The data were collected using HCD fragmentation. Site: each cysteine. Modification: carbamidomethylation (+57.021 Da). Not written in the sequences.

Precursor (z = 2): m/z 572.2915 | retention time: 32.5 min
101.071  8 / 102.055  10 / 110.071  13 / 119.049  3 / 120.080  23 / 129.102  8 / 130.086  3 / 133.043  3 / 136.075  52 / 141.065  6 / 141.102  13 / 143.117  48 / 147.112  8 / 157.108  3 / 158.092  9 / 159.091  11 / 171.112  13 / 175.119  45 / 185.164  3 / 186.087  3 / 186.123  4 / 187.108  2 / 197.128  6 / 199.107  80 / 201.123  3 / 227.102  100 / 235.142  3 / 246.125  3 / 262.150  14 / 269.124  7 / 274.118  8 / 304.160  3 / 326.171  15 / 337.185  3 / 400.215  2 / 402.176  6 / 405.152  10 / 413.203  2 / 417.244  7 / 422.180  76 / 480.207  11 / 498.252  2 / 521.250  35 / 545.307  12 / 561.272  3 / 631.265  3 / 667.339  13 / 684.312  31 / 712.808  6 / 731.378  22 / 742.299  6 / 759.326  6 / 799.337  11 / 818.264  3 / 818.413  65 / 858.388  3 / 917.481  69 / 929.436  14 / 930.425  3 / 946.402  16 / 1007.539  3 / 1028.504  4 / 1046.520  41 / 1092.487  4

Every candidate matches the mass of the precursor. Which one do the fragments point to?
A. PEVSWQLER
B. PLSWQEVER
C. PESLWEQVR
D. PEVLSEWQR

Option A.

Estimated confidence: confident, 99%
Assignments: immonium Q (101.071), immonium E (102.055), y1-H2O+ (157.108), y1-NH3+ (158.092), immonium W (159.091), y1+ (175.119), internal VS (187.108), a2+ (199.107), b2+ (227.102), internal SW-CO (246.125), internal SW (274.118), y2+ (304.160), b3+ (326.171), y3-NH3+ (400.215), internal SWQ (402.176), b4+ (413.203), y3+ (417.244), y4+ (545.307), y5+ (731.378), y6+ (818.413), y7+ (917.481), y8-H2O+ (1028.504), y8+ (1046.520)